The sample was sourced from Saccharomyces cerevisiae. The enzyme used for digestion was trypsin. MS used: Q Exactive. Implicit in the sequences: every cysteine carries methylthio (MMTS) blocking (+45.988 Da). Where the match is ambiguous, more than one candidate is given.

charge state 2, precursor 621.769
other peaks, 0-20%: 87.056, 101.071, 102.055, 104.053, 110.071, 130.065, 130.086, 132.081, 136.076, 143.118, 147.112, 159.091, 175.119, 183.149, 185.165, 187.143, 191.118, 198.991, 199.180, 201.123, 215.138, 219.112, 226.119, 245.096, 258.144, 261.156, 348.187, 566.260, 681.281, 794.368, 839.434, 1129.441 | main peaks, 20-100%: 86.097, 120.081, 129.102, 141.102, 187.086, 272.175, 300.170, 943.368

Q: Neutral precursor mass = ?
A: It is 1241.523 Da, since (m/z − 1.00728) × 2 gives that value.

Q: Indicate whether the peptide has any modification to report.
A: None to report.

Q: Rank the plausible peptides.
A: {"LWCLDSMSNK": "99%"}

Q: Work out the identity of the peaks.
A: 147.112 (y1 +K); 261.156 (y2 +N); 348.187 (y3 +S); 566.260 (y5 +SM); 681.281 (y6 +D); 794.368 (y7 +L); 943.368 (y8 +C); 1129.441 (y9 +W); 300.170 (b2 +LW); 129.102 (y1-H2O); 130.086 (y1-NH3); 272.175 (a2); 86.097 (immonium L/I); 87.056 (immonium N); 104.053 (immonium M); 159.091 (immonium W)

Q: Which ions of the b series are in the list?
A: b2.

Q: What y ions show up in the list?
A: y1, y2, y3, y5, y6, y7, y8 and y9.

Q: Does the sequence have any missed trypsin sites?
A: No site was missed.

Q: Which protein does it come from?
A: Calcium-transporting ATPase 1 (PMR1, P13586), residues 386 to 395.